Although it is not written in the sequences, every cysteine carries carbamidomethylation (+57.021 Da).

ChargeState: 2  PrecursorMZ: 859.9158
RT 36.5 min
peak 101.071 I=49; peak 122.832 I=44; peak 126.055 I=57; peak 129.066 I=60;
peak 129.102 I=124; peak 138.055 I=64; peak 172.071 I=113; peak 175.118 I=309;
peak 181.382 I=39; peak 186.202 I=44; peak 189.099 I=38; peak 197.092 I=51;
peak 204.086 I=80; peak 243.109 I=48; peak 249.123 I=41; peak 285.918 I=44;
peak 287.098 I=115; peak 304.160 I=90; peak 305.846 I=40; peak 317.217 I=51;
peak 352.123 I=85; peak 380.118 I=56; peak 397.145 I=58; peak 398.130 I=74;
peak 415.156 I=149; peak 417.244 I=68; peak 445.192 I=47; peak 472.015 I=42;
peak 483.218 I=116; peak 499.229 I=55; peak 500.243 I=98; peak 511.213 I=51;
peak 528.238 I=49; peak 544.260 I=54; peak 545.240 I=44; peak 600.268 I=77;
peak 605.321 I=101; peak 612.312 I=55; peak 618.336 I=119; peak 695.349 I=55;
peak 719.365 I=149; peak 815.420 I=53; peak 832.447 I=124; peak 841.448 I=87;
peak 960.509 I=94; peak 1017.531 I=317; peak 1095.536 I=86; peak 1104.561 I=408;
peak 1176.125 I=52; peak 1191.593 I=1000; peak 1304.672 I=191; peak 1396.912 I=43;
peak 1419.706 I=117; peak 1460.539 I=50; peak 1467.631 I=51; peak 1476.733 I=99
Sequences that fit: {"GANGDISSGQLNSTLER": "secure, 99%"}
PTMs: none
Formula: C68H115N23O29
Explained intensity: 68%
Protein: Acetyl-CoA carboxylase-like (LOC116308041, A0A6P8J2P2)
Protein positions: 1693-1709
Neutral mass: 1717.817 Da
Assigned peaks:
- 175.12: y1
- 304.16: y2
- 417.24: y3
- 605.32: y5
- 719.37: y6
- 832.45: y7
- 960.51: y8
- 1017.53: y9
- 1104.56: y10
- 1191.59: y11
- 1304.67: y12
- 1419.71: y13
- 1476.73: y14
- 129.07: b2
- 243.11: b3
- 415.16: b5
- 528.24: b6
- 815.42: y7-NH3
- 397.15: b5-H2O
- 398.13: b5-NH3
- 511.21: b6-NH3
- 101.07: a2
- 500.24: a6
- 172.07: NG internal
- 287.10: NGD internal

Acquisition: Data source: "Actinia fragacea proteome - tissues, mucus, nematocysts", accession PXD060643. Species sampled: Actinia fragacea. Sample conditions: material: nematocysts; extract: SDT buffer protein extract, trypsin digest. The digestion used trypsin. The measurements were made on Q Exactive HF.